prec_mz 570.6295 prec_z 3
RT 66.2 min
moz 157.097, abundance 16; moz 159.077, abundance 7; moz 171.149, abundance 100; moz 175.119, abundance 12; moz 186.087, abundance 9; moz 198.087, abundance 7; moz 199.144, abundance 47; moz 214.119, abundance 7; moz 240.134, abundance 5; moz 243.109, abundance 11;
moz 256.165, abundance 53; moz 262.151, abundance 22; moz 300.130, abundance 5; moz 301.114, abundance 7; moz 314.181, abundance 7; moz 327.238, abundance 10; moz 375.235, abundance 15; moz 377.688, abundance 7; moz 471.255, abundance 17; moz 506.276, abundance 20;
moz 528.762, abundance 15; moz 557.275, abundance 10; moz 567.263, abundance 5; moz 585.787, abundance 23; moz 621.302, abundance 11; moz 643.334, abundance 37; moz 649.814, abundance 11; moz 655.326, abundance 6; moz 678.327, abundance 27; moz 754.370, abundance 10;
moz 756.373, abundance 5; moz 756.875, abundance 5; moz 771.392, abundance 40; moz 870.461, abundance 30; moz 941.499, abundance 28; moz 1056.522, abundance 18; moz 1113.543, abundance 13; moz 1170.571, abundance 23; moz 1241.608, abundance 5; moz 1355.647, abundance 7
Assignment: VVGVGGAGGN(+0.98)AVQHMISR, confident
Molecular formula: C71H120N24O23S
Monoisotopic mass: 1708.8679 Da
Mass error: -0.7 ppm
Share of listed intensity explained: 93%
Backbone bonds with an ion: 16 of 17
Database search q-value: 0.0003
Species: Cupriavidus metallidurans
Measured neutral mass: 1708.867 Da
Order not fixed by the main ion series: none
Labelled peaks: 175.119 = y1; 262.151 = y2; 375.235 = y3; 506.276 = y4; 643.334 = y5; 771.392 = y6; 870.461 = y7; 941.499 = y8; 471.255 = y8^2+; 1056.522 = y9; 528.762 = y9^2+; 1113.543 = y10; 557.275 = y10^2+; 1170.571 = y11; 585.787 = y11^2+; 1241.608 = y12; 621.302 = y12^2+; 649.814 = y13^2+; 1355.647 = y14; 678.327 = y14^2+; 756.373 = y16^2+; 199.144 = b2; 256.165 = b3; 754.370 = y6-NH3; 377.688 = y6-NH3^2+; 171.149 = a2; 157.097 = int(VG); 186.087 = int(GGA); 214.119 = int(GVG); 243.109 = int(GGAG); 301.114 = int(AGGN(+0.98)); 756.875 = y16^2+ isotope

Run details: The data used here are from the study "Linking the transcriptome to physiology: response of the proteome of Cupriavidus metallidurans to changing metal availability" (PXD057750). The sample was obtained from Cupriavidus metallidurans CH34. The sample: medium: Tris-buffered mineral salt medium with sodium gluconate. Proteolytic enzyme: trypsin. The instrument in this experiment was Orbitrap Exploris 480; ions were fragmented by HCD.